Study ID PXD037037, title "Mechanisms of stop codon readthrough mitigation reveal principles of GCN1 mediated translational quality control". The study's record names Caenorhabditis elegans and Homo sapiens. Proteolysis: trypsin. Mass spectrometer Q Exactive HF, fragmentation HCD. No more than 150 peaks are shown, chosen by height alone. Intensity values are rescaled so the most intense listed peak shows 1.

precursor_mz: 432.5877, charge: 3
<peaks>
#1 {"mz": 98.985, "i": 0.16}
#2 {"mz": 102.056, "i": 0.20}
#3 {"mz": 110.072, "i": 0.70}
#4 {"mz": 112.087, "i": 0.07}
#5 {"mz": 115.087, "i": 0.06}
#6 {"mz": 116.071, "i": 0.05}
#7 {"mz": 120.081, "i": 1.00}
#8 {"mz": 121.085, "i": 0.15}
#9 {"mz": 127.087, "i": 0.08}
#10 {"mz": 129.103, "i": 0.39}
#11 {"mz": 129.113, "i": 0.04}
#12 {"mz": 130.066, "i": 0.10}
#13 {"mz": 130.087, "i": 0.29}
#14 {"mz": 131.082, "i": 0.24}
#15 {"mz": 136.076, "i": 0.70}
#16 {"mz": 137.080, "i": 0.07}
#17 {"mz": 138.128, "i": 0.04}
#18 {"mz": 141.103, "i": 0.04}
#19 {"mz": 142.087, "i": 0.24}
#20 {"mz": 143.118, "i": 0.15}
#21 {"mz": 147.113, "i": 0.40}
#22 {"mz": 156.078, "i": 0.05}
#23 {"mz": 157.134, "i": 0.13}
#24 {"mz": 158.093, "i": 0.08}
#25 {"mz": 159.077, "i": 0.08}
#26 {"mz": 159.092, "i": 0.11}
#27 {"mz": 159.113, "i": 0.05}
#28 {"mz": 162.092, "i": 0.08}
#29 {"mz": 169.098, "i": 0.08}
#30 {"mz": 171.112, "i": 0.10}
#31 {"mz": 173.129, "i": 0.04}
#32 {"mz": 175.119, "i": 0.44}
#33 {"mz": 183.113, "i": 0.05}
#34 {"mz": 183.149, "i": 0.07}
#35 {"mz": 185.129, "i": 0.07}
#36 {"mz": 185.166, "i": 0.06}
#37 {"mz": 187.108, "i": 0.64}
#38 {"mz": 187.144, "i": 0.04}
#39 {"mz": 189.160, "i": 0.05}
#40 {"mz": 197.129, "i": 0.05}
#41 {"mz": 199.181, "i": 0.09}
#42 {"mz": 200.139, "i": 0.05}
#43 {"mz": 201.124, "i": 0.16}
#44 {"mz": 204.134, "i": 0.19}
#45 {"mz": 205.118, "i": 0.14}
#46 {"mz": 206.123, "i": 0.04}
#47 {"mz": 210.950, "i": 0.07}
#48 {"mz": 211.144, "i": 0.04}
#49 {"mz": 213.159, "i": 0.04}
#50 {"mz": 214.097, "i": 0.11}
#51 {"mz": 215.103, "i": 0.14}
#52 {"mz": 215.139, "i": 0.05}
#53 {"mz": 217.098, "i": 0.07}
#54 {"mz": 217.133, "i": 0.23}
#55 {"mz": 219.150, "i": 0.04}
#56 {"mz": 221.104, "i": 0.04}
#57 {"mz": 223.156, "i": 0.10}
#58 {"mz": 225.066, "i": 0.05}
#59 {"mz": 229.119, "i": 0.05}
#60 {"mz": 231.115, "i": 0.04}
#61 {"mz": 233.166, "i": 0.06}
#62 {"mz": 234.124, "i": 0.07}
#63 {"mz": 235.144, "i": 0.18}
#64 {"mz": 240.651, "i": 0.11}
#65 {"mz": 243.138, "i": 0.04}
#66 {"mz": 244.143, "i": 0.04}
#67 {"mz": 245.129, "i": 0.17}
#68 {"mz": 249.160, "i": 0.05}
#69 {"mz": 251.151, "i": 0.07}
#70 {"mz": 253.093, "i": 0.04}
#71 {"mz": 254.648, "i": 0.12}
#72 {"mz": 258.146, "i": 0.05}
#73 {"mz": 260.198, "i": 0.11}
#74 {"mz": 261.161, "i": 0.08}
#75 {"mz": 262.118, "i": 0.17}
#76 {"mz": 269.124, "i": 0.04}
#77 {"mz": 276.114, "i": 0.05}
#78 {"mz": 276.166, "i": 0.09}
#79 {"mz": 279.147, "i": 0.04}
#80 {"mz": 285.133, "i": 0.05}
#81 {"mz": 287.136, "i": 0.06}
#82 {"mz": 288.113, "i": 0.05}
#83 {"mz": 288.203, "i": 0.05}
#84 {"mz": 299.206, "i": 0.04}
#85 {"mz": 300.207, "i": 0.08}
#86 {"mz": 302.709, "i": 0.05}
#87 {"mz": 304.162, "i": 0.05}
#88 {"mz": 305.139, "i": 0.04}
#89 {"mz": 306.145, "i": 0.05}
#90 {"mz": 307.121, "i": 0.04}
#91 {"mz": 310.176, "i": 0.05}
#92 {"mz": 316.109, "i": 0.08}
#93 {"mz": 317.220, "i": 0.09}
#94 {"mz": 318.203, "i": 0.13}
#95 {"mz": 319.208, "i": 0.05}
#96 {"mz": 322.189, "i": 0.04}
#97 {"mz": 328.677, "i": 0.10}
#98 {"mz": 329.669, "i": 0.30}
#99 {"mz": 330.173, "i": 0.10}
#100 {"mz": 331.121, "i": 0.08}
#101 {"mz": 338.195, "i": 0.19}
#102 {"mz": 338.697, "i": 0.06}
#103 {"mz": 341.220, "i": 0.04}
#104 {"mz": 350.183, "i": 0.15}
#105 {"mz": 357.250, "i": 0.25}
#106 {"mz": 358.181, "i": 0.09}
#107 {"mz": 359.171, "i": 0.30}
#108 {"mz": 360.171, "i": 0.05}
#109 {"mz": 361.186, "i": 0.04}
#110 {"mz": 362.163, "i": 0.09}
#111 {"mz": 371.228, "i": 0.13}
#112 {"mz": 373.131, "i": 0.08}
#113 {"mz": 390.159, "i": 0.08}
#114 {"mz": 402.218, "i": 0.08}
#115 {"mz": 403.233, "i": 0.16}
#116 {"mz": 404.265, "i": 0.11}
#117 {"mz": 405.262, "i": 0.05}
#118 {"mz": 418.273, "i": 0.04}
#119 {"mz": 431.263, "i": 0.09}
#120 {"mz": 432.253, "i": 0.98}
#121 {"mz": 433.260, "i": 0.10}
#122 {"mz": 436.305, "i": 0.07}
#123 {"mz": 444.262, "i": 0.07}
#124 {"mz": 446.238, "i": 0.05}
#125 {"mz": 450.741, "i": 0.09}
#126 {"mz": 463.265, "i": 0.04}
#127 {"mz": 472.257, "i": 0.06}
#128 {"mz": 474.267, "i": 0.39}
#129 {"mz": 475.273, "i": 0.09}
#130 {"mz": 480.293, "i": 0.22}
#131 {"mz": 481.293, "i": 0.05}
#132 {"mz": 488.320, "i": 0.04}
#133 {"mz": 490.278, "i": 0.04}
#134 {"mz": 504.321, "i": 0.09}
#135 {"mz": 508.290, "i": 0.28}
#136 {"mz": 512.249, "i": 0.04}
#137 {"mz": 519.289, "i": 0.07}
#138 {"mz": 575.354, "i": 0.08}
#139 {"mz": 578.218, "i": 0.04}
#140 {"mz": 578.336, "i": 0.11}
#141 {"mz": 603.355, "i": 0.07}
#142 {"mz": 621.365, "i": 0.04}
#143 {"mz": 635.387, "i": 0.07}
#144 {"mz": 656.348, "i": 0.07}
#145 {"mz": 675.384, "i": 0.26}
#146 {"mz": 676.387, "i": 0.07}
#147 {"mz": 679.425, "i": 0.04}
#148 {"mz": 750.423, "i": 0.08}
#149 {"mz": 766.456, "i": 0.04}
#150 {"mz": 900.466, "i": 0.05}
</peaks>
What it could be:
1) K[Carboxymethyl]AIHIPFNLGK (moderate, 75%)
Neutral mass: 1294.741 Da
Annotation:
* 147.113 = y1
* 204.134 = y2
* 317.220 = y3
* 159.113 = y3++
* 578.336 = y5
* 675.384 = y6
* 338.195 = y6++
* 463.265 = y8++
* 258.146 = b2
* 371.228 = b3
* 508.290 = b4
* 254.648 = b4++
* 129.103 = y1-H2O
* 130.087 = y1-NH3
* 187.108 = y2-NH3
* 299.206 = y3-H2O
* 480.293 = a4
* 322.189 = internal AIH
* 359.171 = internal PFN
* 472.257 = internal IPFN
* 110.072 = imm. H
* 120.081 = imm. F
* 121.085 = imm. F isotope
* 338.697 = y6++ isotope
* 360.171 = internal PFN isotope
* 481.293 = a4 isotope
* 676.387 = y6 isotope